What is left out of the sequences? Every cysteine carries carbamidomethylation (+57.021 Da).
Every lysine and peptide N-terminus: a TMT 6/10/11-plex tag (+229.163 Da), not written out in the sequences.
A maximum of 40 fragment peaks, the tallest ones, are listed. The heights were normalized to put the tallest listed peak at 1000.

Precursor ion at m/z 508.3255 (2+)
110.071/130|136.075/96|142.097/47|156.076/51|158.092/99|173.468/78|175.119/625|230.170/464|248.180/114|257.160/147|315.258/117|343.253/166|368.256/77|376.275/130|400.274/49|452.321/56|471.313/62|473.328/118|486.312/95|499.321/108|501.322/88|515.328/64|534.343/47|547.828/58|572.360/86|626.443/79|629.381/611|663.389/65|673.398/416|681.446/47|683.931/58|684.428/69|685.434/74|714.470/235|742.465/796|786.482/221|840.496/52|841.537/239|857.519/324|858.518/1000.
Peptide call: LGTAGLVR
P(correct): 99%
Could also be: nothing close
Mods: only the fixed ones | Theoretical neutral mass: 1014.6389 Da | Error: -2.4 ppm | Matched intensity: 59% | Bonds covered: 7 of 7 | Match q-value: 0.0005 | Measured neutral mass: 1014.636 Da
What each peak is:
110.071/130 (unknown)|136.075/96 (unknown)|142.097/47 (unknown)|156.076/51 (unknown)|158.092/99 (y1-NH3)|173.468/78 (unknown)|175.119/625 (y1)|230.170/464 (intact tag)|248.180/114 (unknown)|257.160/147 (y2-NH3)|315.258/117 (a1)|343.253/166 (b1)|368.256/77 (unknown)|376.275/130 (unknown)|400.274/49 (b2)|452.321/56 (unknown)|471.313/62 (unknown)|473.328/118 (a3)|486.312/95 (unknown)|499.321/108 (prec-H2O(2+))|501.322/88 (b3)|515.328/64 (y5)|534.343/47 (unknown)|547.828/58 (unknown)|572.360/86 (b4)|626.443/79 (unknown)|629.381/611 (b5)|663.389/65 (unknown)|673.398/416 (y7)|681.446/47 (unknown)|683.931/58 (unknown)|684.428/69 (unknown)|685.434/74 (unknown)|714.470/235 (a6)|742.465/796 (b6)|786.482/221 (unknown)|840.496/52 (unknown)|841.537/239 (b7)|857.519/324 (unknown)|858.518/1000 (unknown).

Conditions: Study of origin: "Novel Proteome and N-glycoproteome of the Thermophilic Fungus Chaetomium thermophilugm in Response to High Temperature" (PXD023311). The origin of the sample is Thermochaetoides thermophila. Experimental condition: strain: CGMCC 3.17990; material: mycelium; medium: CCM medium; time: 3 days growth; temperature: 30, 50 and 55 °C mixed in one TMT set; fraction: 12. Digestion of the proteins employed trypsin. Instrument used: Q Exactive Plus. Fragmentation used: HCD.